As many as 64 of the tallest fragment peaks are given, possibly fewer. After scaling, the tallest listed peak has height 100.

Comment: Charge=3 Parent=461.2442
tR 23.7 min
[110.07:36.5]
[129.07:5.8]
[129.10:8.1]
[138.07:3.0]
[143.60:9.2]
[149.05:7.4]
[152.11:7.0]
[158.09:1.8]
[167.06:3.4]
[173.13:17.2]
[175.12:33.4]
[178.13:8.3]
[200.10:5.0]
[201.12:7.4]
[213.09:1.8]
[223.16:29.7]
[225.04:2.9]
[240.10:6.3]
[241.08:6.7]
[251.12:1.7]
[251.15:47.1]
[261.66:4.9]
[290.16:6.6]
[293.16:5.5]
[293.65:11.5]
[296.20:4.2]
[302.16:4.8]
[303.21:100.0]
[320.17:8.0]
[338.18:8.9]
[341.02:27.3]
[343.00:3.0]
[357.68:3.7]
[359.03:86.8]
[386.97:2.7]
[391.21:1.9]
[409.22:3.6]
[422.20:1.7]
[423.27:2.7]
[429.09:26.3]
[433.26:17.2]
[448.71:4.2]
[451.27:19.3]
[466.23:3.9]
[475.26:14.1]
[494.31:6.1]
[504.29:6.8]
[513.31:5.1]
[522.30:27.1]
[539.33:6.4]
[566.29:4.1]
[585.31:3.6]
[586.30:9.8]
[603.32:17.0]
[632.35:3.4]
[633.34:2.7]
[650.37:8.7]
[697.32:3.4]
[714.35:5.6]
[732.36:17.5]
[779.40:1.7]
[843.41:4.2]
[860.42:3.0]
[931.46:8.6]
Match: HLSIAQEQGDKVG
Certainty: 90%
Modifications: none
Formula: C58H96N18O21
Mass error: +8.0 ppm
Explained intensity: 45%
Organism: Homo sapiens
Measured neutral mass: 1380.711 Da
Residues the ladder does not order: H1-L2, G9-G13
Peak annotations:
| m/z | ion |
|---|---|
| 475.26 | y_5 |
| 603.32 | y_6 +Q |
| 302.16 | y_6++ |
| 732.36 | y_7 +E |
| 860.42 | y_8 +Q |
| 931.46 | y_9 +A |
| 466.23 | y_9++ |
| 566.29 | y_11++ +SI |
| 251.15 | b_2 +HL |
| 338.18 | b_3 +S |
| 451.27 | b_4 +I |
| 522.30 | b_5 +A |
| 261.66 | b_5++ |
| 650.37 | b_6 +Q |
| 779.40 | b_7 +E |
| 585.31 | y_6-H2O |
| 586.30 | y_6-NH3 |
| 293.16 | y_6-H2O++ |
| 293.65 | y_6-NH3++ |
| 714.35 | y_7-H2O |
| 357.68 | y_7-H2O++ |
| 422.20 | y_8-NH3++ |
| 320.17 | b_3-H2O |
| 433.26 | b_4-H2O |
| 504.29 | b_5-H2O |
| 632.35 | b_6-H2O |
| 633.34 | b_6-NH3 |
| 223.16 | a_2 |
| 423.27 | a_4 |
| 494.31 | a_5 |
| 110.07 | H immonium |

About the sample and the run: The sample was taken from Homo sapiens. MS/MS fragmentation: HCD.